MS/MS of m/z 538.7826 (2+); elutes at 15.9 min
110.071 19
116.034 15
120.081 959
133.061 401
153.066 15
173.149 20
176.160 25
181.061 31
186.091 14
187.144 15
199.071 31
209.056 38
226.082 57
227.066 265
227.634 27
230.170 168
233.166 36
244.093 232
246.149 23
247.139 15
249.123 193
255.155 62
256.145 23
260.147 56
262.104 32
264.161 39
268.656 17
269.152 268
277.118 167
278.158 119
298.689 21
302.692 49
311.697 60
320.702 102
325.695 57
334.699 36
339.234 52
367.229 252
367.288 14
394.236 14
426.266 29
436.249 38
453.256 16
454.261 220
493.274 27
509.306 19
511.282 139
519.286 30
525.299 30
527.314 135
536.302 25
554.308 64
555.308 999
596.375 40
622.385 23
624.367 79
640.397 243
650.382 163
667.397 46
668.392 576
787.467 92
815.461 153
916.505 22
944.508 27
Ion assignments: 110.071 -> imm. H; 116.034 -> y1-NH3; 120.081 -> imm. F; 133.061 -> y1; 230.170 -> cleaved tag; 244.093 -> y2-H2O; 249.123 -> int FE-CO; 262.104 -> y2; 277.118 -> int FE; 325.695 -> b4-H2O^2+; 334.699 -> b4^2+; 339.234 -> a1; 367.229 -> b1; 426.266 -> a2; 436.249 -> b2-H2O; 454.261 -> b2; 527.314 -> a3; 555.308 -> b3; 640.397 -> a4; 650.382 -> b4-H2O; 668.392 -> b4; 787.467 -> a5; 815.461 -> b5; 916.505 -> a6; 944.508 -> b6
Best match: (tmt)-HSTIFEN [near certain]
PTMs: a TMT 6/10/11-plex tag on the N-terminus | Calculated mass: 1075.5501 Da | Precursor mass error: +0.5 ppm | Bond coverage: 6 of 6 | From protein: Serotransferrin (TF, P02787) | Position in protein: 226-232 | Organism: Homo sapiens | Observed mass: 1075.551 Da | Specificity: one end was not made by the enzyme | Residues the ladder does not order: none

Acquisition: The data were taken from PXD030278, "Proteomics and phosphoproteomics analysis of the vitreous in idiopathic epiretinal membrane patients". organism=Homo sapiens. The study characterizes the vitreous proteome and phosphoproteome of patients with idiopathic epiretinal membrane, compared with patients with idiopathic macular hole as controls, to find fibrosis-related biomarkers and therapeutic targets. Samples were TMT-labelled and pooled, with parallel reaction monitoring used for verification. The sample: material: vitreous humor. Digestion of the proteins employed trypsin. Precursors were fragmented using HCD; instrument: Orbitrap Exploris 480.